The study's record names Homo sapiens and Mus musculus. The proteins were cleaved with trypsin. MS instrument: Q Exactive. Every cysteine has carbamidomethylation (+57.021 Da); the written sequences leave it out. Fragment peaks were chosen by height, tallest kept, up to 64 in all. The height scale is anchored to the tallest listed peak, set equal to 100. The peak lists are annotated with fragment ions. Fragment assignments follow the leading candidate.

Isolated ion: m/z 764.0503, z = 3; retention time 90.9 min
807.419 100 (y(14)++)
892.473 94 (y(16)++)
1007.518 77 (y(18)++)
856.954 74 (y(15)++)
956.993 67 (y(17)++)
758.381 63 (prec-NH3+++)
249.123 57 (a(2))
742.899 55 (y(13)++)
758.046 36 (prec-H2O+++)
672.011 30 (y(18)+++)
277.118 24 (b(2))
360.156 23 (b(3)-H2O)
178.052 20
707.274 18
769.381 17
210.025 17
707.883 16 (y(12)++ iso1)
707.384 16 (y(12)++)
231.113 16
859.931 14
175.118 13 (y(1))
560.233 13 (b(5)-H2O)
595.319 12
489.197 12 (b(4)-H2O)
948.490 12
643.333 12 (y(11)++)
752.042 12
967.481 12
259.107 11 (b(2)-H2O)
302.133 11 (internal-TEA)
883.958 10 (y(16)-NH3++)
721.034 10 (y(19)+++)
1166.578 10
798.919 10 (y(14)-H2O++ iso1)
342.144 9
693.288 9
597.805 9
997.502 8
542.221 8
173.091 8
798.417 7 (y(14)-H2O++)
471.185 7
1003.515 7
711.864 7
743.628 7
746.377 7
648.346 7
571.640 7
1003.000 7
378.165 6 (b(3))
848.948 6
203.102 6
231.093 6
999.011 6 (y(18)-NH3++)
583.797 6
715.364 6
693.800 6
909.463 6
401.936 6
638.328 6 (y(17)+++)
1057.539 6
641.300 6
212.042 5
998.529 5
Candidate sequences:
  EFTEAVEAKQVAQQEAERAR (90%)
Mods: none
Molecular formula: C96H156N30O35
Theoretical neutral mass: 2289.1349 Da
Error: -2.6 ppm
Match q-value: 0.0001
Neutral mass: 2289.129 Da
Order not fixed by the main ion series: Q10-A19